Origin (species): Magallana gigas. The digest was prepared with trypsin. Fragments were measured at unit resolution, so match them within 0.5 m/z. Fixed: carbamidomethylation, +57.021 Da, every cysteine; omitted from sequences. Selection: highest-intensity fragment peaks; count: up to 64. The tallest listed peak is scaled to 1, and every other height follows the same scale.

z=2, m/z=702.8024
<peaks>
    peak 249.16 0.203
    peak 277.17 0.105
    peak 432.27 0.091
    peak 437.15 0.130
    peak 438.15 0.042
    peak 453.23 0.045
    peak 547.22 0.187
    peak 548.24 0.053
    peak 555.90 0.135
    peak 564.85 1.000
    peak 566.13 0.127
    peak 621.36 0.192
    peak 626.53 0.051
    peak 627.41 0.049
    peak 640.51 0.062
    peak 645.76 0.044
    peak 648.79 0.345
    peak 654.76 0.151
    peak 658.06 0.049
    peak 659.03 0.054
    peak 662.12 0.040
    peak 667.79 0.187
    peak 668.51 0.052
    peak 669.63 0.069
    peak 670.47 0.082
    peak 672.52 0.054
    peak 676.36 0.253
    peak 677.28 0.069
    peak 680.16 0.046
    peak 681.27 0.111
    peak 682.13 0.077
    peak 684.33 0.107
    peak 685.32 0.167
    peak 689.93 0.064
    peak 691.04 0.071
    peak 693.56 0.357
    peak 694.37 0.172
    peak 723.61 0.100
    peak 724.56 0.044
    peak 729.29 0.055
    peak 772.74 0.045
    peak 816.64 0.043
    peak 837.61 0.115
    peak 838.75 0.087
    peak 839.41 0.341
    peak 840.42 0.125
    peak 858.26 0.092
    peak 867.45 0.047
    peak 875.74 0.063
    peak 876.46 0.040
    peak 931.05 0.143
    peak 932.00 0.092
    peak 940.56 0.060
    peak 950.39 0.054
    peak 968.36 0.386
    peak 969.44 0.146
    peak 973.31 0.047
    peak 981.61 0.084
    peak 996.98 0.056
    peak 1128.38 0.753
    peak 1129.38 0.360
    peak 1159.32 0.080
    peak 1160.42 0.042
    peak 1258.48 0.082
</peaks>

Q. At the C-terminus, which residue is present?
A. Lysine, i.e. K.

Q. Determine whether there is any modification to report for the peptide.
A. No modification to report.

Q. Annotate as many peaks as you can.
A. 432.27: y_4, 547.22: y_5, 676.36: y_6, 839.41: y_7, 968.36: y_8, 1128.38: y_9, 564.85: y_9 2+, 621.36: y_10 2+, 277.17: b_2, 437.15: b_3, 566.13: b_4, 729.29: b_5, 858.26: b_6, 973.31: b_7, 1159.32: b_9, 1258.48: b_10, 950.39: y_8-H2O, 555.90: y_9-H2O 2+, 249.16: a_2, 693.56: precursor-H2O 2+, 438.15: b_3 isotope, 677.28: y_6 isotope, 840.42: y_7 isotope, 969.44: y_8 isotope, 1129.38: y_9 isotope, 1160.42: b_9 isotope

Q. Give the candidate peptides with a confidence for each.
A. YLCEYEDGEVK [99%]

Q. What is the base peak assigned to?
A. m/z 564.85 represents y_9 2+, namely the last 9 residues (CEYEDGEVK), charge 2+.

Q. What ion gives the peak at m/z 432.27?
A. The peak at m/z 432.27 is y_4: the last 4 residues (GEVK), charge 1+.

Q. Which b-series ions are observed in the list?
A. b2, b3, b4, b5, b6, b7, b9 and b10.

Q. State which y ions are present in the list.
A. y4, y5, y6, y7, y8, y9 and y10.